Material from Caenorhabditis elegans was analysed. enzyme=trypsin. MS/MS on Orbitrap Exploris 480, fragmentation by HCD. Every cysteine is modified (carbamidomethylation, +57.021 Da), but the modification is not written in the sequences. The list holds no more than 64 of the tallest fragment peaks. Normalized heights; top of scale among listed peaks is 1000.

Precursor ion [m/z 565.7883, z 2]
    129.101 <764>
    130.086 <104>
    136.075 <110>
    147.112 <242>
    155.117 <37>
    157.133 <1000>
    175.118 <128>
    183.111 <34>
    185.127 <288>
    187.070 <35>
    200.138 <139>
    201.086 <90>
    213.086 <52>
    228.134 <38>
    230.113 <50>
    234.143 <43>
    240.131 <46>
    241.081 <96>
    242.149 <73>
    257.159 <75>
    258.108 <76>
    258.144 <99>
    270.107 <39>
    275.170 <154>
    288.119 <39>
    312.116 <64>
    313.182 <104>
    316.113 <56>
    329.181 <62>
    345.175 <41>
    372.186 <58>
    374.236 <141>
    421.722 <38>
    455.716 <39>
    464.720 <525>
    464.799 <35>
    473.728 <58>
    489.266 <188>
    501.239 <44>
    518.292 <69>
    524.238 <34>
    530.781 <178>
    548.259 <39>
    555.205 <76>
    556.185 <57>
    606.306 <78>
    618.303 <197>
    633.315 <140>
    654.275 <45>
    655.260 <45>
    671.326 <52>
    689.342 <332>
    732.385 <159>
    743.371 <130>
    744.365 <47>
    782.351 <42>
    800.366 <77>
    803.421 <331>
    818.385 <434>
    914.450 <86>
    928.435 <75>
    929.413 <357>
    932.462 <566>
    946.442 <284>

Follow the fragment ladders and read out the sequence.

A precursor at m/z 565.7883 with charge 2+ means a neutral mass of 1129.562 Da.

Beginning at water plus a proton (19.018), read the y ions from the C-terminus:
y1 147.112: +128.094 = K
y2 275.170: +128.058 = Q
y3 374.236: +99.066 = V
y4 489.266: +115.030 = D
y5 618.303: +129.037 = E
y6 689.342: +71.039 = A
y7 818.385: +129.043 = E
y8 946.442: +128.057 = Q
What is left from the last y ion to MH+: 184.13 = a gap, perhaps A + L/I

Start at 1.007 (a proton) and follow the b series from the N-terminus:
b2 185.127: +184.120 = a gap, perhaps A + L/I
b3 313.182: +128.055 = Q

So far the sequence reads [gap 184.120]QEAEDVQK, with masses in place of the unread parts.

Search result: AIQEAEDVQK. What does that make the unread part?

184.120 Da is AI, whose residues add up to 184.121.
The peptide's calculated mass is 1129.562 Da.

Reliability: 99%
Fragment matches:
  129.101 y1-H2O
  130.086 y1-NH3
  147.112 y1
  157.133 a2
  185.127 b2
  200.138 int(VQ-CO)
  201.086 int(EA)
  228.134 int(VQ)
  230.113 int(QE-CO)
  242.149 int(IQ)
  257.159 y2-H2O
  258.108 int(QE)
  258.144 y2-NH3
  275.170 y2
  313.182 b3
  316.113 int(AED)
  345.175 y6++
  374.236 y3
  464.720 y8-H2O++
  473.728 y8++
  489.266 y4
  618.303 y5
  671.326 y6-H2O
  689.342 y6
  800.366 y7-H2O
  818.385 y7
  928.435 y8-H2O
  929.413 y8-NH3
  946.442 y8